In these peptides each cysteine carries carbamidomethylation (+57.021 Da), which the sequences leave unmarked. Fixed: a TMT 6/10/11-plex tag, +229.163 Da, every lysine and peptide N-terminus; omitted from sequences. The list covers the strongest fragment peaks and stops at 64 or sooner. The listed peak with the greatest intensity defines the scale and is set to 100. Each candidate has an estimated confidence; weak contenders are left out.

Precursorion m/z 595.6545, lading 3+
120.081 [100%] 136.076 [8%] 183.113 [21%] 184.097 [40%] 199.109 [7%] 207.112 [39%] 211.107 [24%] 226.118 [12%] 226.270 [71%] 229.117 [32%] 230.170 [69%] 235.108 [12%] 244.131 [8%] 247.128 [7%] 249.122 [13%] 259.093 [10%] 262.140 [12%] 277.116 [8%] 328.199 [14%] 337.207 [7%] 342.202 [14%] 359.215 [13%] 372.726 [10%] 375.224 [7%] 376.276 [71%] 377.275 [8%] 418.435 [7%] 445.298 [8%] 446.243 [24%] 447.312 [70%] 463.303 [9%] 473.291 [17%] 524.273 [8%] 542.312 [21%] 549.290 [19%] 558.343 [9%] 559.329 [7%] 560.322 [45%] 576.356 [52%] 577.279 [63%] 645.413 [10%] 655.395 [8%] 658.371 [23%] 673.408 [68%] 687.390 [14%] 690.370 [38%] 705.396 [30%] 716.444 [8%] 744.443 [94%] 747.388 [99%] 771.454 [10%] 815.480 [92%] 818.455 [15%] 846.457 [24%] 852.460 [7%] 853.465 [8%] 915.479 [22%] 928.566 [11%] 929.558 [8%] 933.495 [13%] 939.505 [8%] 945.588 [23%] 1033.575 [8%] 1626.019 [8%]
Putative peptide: ESMIGVSFEEAK
Confidence: 99%
Other contenders: none close
Modifications: only the fixed ones; Calculated monoisotopic mass: 1783.9432 Da; Backbone bonds with an ion: 11 of 11; From protein: Syntaxin-binding protein 4 (STXBP4, Q6ZWJ1); Organism: Homo sapiens; Neutral mass: 1783.942 Da
Peak annotations:
y1 376.276
y2 447.312
y3 576.356
y4 705.396
y5 852.460
y6 939.505
b1 359.215
b2 446.243
b3 577.279
b4 690.370
b5 747.388
b6 846.457
b7 933.495
y3-H2O 558.343
y3-NH3 559.329
y4-H2O 687.390
b7-H2O 915.479
a3 549.290
int SF-CO 207.112
int GVS-H2O 226.118
int SF 235.108
int GVS 244.131
int FE-CO 249.122
int EE 259.093
int FE 277.116
Imm-F 120.081
intact tag 230.170

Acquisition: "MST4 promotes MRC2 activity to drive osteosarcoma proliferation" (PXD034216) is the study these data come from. Species sampled: Homo sapiens. Sample details: strain: SaOS-2; material: osteosarcoma cells; tmt mix: MST4 overexpression and empty vector control, three replicates each. Digestion: trypsin. Setup: Orbitrap Fusion, HCD.